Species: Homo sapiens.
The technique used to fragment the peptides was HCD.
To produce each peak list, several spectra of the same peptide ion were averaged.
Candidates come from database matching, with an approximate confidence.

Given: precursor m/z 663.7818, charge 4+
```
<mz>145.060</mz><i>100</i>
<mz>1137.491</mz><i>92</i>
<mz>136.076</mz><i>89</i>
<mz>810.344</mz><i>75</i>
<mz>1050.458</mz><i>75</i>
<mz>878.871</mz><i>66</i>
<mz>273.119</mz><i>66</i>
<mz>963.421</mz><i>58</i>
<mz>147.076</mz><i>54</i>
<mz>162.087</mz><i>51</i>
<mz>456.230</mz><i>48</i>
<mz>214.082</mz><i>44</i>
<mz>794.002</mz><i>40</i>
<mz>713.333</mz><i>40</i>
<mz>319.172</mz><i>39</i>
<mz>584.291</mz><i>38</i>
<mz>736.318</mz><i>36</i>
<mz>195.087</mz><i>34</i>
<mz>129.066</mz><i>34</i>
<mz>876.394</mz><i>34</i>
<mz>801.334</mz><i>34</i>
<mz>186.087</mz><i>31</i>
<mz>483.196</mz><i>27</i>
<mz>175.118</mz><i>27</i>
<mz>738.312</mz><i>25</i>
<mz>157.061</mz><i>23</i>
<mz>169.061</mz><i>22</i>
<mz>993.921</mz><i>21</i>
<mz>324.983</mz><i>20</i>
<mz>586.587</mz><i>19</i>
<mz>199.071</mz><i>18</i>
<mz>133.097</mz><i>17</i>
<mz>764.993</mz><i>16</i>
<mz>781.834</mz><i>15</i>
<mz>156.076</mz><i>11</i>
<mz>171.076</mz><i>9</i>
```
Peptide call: SGQSSGYTQHGSGSGHSSSYEQHGSR (very strong)
Modified residues: none; Formula: C105H154N38O44; Share of listed intensity explained: 72%; Order taken from the database: S1-G2, S5-Q9, G13-H16, G24-S25
Peaks accounted for: 175.118 = y1; 319.172 = y3; 456.230 = y4; 584.291 = y5; 713.333 = y6; 876.394 = y7; 963.421 = y8; 1050.458 = y9; 1137.491 = y10; 738.312 = y14^2+; 781.834 = y15^2+; 810.344 = y16^2+; 878.871 = y17^2+; 764.993 = y22^3+; 794.002 = y23^3+; 145.060 = b2; 273.119 = b3; 801.334 = y16-18^2+; 186.087 = int(GQ); 195.087 = int(HG); 136.076 = imm(Y)